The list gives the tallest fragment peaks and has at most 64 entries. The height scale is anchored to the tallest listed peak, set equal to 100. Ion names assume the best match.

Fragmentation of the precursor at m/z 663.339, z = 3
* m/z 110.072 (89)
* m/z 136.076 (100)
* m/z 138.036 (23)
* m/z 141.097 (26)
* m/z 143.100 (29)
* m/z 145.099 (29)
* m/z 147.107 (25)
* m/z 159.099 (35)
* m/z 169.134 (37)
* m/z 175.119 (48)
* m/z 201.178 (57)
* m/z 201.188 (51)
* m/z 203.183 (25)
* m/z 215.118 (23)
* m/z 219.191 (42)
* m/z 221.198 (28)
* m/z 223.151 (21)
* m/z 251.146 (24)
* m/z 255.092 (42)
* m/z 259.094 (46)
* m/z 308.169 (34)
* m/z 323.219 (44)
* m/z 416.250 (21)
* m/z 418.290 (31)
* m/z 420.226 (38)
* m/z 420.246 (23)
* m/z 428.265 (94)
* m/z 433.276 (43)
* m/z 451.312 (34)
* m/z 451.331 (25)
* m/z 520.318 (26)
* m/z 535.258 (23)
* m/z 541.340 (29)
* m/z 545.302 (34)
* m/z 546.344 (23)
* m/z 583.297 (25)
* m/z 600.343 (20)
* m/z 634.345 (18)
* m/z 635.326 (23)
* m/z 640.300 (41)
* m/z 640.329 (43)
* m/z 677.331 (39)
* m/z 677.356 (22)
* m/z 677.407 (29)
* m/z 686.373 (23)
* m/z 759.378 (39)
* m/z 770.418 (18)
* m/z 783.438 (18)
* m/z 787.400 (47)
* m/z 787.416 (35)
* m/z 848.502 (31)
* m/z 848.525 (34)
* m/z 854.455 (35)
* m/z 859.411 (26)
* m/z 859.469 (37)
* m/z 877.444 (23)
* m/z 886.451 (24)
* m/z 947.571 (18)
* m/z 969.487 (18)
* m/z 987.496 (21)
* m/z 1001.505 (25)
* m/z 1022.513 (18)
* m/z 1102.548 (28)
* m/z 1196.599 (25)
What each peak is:
175.12	y1+ +R
545.30	y5+
854.46	y8+ +ATH
1001.51	y9+ +F
1102.55	y10+ +T
420.25	b1+ +[+304.2054]-D
583.30	b2+ +Y
640.33	b3+ +G
787.40	b4+ +F
886.45	b5+ +V
987.50	b6+ +T
969.49	b6-H2O+
110.07	imm H
136.08	imm Y
Hits: {"[+304.2054]-DYGFVTFATHEAAVR": "confident, 99%"}
PTMs: an iTRAQ 8-plex tag on the N-terminus | Elemental formula: C84[13C]7H134N23[15N]O26 | Monoisotopic mass: 1987.0106 Da | Bond coverage: 9 of 14 | Measured neutral mass: 1986.995 Da
Further peaks fit a co-eluting peptide: [+304.2054]-QEDLSYVGIHIPVGR [z=3] - y5+ 541.34, y8+ 848.50, y9+ 947.57, b8+ 1196.60

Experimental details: This one is from Arachis hypogaea. The digest was prepared with trypsin. Measured on TripleTOF 5600.